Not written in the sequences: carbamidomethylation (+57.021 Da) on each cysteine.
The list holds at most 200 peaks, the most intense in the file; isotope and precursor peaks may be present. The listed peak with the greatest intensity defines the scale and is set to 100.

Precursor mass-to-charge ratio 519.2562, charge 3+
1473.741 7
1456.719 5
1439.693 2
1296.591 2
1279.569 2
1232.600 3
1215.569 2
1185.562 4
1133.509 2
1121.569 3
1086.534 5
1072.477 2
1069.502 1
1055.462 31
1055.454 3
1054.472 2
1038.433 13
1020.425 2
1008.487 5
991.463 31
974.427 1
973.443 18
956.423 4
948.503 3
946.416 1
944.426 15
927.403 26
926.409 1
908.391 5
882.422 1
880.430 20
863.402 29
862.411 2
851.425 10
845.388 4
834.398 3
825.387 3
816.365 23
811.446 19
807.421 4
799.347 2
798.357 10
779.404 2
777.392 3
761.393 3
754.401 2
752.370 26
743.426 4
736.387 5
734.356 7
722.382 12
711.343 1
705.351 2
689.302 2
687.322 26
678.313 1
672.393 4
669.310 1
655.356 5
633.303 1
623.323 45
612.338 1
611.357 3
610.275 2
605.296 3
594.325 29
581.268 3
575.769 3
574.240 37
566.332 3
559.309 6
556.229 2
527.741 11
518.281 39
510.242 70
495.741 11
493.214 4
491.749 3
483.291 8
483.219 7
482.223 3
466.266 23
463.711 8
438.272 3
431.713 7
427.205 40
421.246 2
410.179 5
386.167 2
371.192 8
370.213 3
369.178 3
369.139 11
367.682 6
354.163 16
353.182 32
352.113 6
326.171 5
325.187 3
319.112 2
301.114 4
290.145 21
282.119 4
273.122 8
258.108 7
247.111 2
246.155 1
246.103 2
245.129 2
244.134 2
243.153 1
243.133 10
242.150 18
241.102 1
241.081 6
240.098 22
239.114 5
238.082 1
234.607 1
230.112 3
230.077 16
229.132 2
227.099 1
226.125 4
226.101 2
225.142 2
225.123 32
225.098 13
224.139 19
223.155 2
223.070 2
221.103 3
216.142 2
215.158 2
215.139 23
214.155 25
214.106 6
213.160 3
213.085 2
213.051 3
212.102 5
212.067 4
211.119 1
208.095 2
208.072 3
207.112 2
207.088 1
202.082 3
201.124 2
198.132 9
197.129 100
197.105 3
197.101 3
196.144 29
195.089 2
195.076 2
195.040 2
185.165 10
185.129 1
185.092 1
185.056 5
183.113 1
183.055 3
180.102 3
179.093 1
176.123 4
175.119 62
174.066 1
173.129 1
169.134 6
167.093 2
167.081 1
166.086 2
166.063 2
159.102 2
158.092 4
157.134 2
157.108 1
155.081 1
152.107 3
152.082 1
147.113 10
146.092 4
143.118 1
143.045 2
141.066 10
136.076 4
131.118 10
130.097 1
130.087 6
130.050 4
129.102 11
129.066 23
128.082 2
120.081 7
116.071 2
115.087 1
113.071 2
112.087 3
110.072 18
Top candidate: QLEIQQEIM[+15.9949]HDR
Confidence: toss-up, 50%
Next best: QLELQQEIM[+15.9949]HDR (toss-up, 50%)
The sequence fits with Ile and with Leu.
Measured neutral mass: 1554.747 Da
Explained peaks, assuming the first:
110.072: immonium H
112.087: immonium R-NH3
157.108: y_1-H2O
158.092: y_1-NH3
175.119: y_1
176.123: y_1 13C
214.106: y_3^2
214.155: a_2
215.139: int. LE-CO
215.158: a_2 13C
216.142: int. LE-CO 13C
224.139: b_2-H2O
225.123: b_2-NH3
225.142: b_2-H2O 13C
226.125: b_2-NH3 13C
230.112: int. QE-CO
240.098: int. QE-H2O
241.102: int. QE-H2O 13C
242.150: b_2
243.133: int. LE
243.153: b_2 13C
244.134: int. LE 13C
258.108: int. QE
273.122: y_2-NH3
290.145: y_2
353.182: b_3-H2O
354.163: b_3-NH3
371.192: b_3
386.167: int. QQE
410.179: y_3-NH3
427.205: y_3
463.711: y_7-H2O^2
466.266: b_4-H2O
510.242: y_4-CH4SO
527.741: y_8-H2O^2
556.229: y_4-H2O
574.240: y_4
594.325: b_5-H2O
612.338: b_5
623.323: y_5-CH4SO
669.310: y_5-H2O
687.322: y_5
705.351: y_11-H2O^2
722.382: b_6-H2O
752.370: y_6-CH4SO
798.357: y_6-H2O
799.347: y_6-NH3
816.365: y_6
851.425: b_7-H2O
880.430: y_7-CH4SO
926.409: y_7-H2O
927.403: y_7-NH3
944.426: y_7
1008.487: y_8-CH4SO
1054.472: y_8-H2O
1055.462: y_8-NH3
1072.477: y_8
1121.569: y_9-CH4SO
1185.562: y_9
1296.591: y_10-H2O

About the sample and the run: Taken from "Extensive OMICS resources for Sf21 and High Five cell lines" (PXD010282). Organisms in this study: Spodoptera frugiperda and Trichoplusia ni. Protease used: trypsin. These are deconvoluted peaks, so an ion of higher charge, the precursor included, can appear at its 1+ m/z.